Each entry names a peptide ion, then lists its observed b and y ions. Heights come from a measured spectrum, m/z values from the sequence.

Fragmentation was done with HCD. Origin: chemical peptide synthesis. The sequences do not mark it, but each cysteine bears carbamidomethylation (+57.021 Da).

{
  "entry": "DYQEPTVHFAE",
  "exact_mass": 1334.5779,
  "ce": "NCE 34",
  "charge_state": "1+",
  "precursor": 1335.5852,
  "mz": [148.060, 279.098, 407.156, 503.225, 536.199, 602.293, 633.251, 734.299, 800.394, 833.368, 970.427, 1117.495],
  "intensity": [3, 16, 40, 100, 55, 11, 3, 6, 35, 12, 23, 4],
  "ion": ["y(1)+", "b(2)+", "b(3)+", "y(4)+", "b(4)+", "y(5)+", "b(5)+", "b(6)+", "y(7)+", "b(7)+", "b(8)+", "b(9)+"]
}

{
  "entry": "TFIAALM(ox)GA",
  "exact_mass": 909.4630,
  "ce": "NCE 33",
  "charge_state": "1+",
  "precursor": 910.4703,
  "mz": [249.123, 294.112, 362.207, 407.196, 433.245, 478.233, 504.282, 549.270, 617.366, 764.401],
  "intensity": [9, 100, 17, 54, 36, 16, 73, 8, 28, 7],
  "ion": ["b(2)+", "y(3)+", "b(3)+", "y(4)+", "b(4)+", "y(5)+", "b(5)+", "y(6)+", "b(6)+", "b(7)+"]
}

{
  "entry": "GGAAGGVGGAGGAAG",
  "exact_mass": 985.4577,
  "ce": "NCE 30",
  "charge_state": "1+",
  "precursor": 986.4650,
  "mz": [186.087, 218.114, 257.124, 314.146, 332.156, 371.167, 403.194, 460.215, 470.236, 517.237, 527.257, 584.279, 616.305, 655.316, 673.326, 712.337, 730.348, 769.359, 801.385, 840.396],
  "intensity": [16, 12, 27, 37, 26, 100, 18, 25, 37, 96, 23, 30, 20, 47, 18, 35, 26, 22, 12, 33],
  "ion": ["b(3)+", "y(3)+", "b(4)+", "b(5)+", "y(5)+", "b(6)+", "y(6)+", "y(7)+", "b(7)+", "y(8)+", "b(8)+", "b(9)+", "y(9)+", "b(10)+", "y(10)+", "b(11)+", "y(11)+", "b(12)+", "y(12)+", "b(13)+"]
}

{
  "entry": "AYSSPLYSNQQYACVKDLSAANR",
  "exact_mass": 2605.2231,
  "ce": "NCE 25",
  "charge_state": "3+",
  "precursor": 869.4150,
  "mz": [175.119, 235.108, 322.140, 409.172, 437.741, 506.225, 518.268, 567.290, 602.809, 619.309, 631.352, 684.340, 746.379, 748.370, 782.372, 812.399, 869.404, 874.474, 912.937, 994.468, 1051.010, 1099.537, 1133.573, 1143.053, 1186.569, 1204.610, 1367.674],
  "intensity": [1, 25, 10, 5, 3, 1, 4, 5, 5, 5, 4, 5, 4, 4, 5, 4, 70, 3, 53, 43, 13, 100, 1, 14, 35, 1, 1],
  "ion": ["y(1)+", "b(2)+", "b(3)+", "b(4)+", "y(8)++", "b(5)+", "y(5)+", "y(10)++", "y(11)++", "b(6)+", "y(6)+", "y(12)++", "y(7)+", "y(13)++", "b(7)+", "y(14)++", "b(8)+", "y(8)+", "y(16)++", "y(17)++", "y(18)++", "y(19)++", "y(10)+", "y(20)++", "y(21)++", "y(11)+", "y(12)+"]
}

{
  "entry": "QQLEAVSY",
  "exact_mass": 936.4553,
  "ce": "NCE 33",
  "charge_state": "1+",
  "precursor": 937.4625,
  "mz": [182.081, 257.124, 269.113, 370.208, 499.251, 570.288, 669.357, 756.389],
  "intensity": [3, 100, 20, 48, 27, 44, 16, 6],
  "ion": ["y(1)+", "b(2)+", "y(2)+", "b(3)+", "b(4)+", "b(5)+", "b(6)+", "b(7)+"]
}

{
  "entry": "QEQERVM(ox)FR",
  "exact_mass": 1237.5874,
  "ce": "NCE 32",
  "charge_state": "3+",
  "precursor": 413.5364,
  "mz": [175.119, 258.108, 322.187, 362.700, 427.221, 469.223, 491.250, 532.745, 555.772, 568.291],
  "intensity": [55, 16, 58, 100, 67, 27, 69, 4, 24, 16],
  "ion": ["y(1)+", "b(2)+", "y(2)+", "y(5)++", "y(6)++", "y(3)+", "y(7)++", "b(8)++", "y(8)++", "y(4)+"]
}